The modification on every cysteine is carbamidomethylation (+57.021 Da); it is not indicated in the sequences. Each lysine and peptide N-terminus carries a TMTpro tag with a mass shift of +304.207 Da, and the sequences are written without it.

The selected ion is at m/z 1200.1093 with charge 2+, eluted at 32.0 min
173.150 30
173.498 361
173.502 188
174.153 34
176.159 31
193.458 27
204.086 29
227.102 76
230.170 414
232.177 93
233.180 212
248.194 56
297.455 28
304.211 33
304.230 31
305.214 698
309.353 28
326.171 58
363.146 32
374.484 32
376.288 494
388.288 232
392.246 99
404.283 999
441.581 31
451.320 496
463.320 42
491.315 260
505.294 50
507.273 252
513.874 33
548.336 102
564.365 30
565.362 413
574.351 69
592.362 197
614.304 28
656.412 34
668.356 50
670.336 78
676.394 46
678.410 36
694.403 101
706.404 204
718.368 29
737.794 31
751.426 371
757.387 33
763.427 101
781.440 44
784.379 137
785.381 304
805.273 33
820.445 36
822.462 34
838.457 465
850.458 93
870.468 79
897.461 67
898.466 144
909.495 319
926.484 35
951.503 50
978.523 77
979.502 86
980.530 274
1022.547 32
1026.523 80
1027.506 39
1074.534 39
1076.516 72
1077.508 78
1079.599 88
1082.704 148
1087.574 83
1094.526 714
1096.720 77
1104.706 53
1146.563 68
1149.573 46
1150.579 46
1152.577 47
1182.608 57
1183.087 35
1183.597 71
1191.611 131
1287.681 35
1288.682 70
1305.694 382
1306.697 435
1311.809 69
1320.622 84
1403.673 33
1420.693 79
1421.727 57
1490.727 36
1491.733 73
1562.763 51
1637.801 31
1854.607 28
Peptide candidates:
1. VSTNGSEDPEVAASGENK | 0.99
Mass error: -2.9 ppm; Cleavages seen: 16 of 17; Source protein: E3 ubiquitin-protein ligase (Itch, A0A0G2K9T1); Species: Rattus norvegicus; Observed mass: 2398.204 Da; Residues whose order the peaks leave open: P9-E10
Identified fragments: 227.102 internal-PE, 305.214 cleaved tag, 326.171 internal-PEV, 376.288 a1+, 404.283 b1+, 451.320 y1+, 463.320 a2+, 491.315 b2+, 548.336 y2-NH3+, 564.365 a3+, 565.362 y2+, 574.351 b3-H2O+, 592.362 b3+, 676.394 y3-H2O+, 678.410 a4+, 694.403 y3+, 706.404 b4+, 751.426 y4+, 763.427 b5+, 820.445 y5-H2O+, 822.462 a6+, 838.457 y5+, 850.458 b6+, 909.495 y6+, 951.503 a7+, 979.502 b7+, 980.530 y7+, 1076.516 b8-H2O+, 1077.508 b8-NH3+, 1079.599 y8+, 1094.526 b8+, 1287.681 y10-H2O+, 1305.694 y10+, 1306.697 y10+ 13C, 1320.622 b10+, 1490.727 b12+

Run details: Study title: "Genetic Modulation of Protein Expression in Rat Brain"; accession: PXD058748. The biological source of the sample is Rattus norvegicus. Conditions of this sample: material: whole brain. Protease for the digest: trypsin. Spectra were recorded on Orbitrap Fusion using HCD fragmentation.